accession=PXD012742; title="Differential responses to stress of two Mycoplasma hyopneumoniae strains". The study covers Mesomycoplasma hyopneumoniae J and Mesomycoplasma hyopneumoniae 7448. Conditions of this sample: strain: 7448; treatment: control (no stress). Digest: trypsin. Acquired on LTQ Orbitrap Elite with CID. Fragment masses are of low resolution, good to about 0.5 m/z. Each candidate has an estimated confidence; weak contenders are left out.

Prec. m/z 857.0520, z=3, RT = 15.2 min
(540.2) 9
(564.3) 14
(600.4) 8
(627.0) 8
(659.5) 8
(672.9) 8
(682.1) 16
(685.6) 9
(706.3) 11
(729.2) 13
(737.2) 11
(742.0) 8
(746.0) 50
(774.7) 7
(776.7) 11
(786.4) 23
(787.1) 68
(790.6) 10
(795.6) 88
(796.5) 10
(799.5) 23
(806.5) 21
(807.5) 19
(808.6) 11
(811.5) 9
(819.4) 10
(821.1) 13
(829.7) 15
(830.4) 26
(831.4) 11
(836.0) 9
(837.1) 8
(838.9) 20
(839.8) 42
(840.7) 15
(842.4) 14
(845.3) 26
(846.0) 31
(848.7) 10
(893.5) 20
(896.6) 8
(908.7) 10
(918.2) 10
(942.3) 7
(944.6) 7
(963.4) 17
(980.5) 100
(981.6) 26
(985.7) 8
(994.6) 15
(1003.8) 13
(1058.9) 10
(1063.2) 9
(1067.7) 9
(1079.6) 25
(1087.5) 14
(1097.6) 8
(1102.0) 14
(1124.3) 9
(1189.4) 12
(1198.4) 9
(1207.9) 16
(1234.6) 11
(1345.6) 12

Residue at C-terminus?
R = arginine.

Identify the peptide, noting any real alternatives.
{"ENSRQNQDDFQQVSSNQQNFR": "secure"}

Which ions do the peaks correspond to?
{"564.3": "y4", "659.5": "y11-H2O++", "672.9": "b11-H2O++", "682.1": "b11++", "742.0": "y12++", "746.0": "b12++", "795.6": "b13++", "799.5": "y13++", "806.5": "y6", "838.9": "b14++", "893.5": "y7", "944.6": "a8", "980.5": "y8", "981.6": "y8 iso1", "994.6": "b17-H2O++", "1003.8": "b17++", "1067.7": "b18++", "1079.6": "y9", "1087.5": "b9", "1198.4": "b20++", "1234.6": "b10"}

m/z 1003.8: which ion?
m/z 1003.8 is identified as b17++, representing the first 17 residues (ENSRQNQDDFQQVSSNQ), charge 2+.

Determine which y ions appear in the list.
y4, y6, y7, y8, y9, y12 and y13.

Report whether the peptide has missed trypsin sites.
No cut occurred after R4, so the count is 1.